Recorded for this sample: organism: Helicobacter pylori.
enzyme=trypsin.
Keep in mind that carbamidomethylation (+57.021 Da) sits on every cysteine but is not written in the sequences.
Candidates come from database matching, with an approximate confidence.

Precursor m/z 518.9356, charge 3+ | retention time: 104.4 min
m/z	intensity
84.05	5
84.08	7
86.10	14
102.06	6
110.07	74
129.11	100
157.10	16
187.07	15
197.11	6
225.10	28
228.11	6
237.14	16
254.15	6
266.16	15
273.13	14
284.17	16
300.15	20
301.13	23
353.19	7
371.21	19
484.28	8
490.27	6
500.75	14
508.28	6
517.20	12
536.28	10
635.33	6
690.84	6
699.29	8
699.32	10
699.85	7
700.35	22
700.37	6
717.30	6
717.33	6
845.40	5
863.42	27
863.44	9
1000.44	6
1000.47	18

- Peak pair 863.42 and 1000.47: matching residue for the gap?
  It works out to 137.05, which fits histidine (H) (residue mass 137.06).

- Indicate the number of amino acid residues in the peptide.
  14 residues.

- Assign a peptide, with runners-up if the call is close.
  GVEGLVHYSEISHK (confidence 98%)

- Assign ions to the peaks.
  m/z 157.10: b2
m/z 266.16: y2-H2O
m/z 284.17: y2
m/z 300.15: int. EGL
m/z 353.19: y3-H2O
m/z 371.21: y3
m/z 484.28: y4
m/z 500.75: y8++
m/z 517.20: int. HYSE
m/z 635.33: y11++
m/z 690.84: y12-H2O++
m/z 699.85: y12++
m/z 700.37: y6
m/z 863.42: y7
m/z 1000.47: y8

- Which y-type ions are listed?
  y2, y3, y4, y6, y7, y8, y11 and y12.

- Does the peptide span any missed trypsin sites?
  Zero missed sites.

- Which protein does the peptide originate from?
  Small ribosomal subunit protein bS1 (HK440_05870, A0AAE7DUU6, Helicobacter pylori), residues 225 to 238; number of other genes with the same peptide: 5.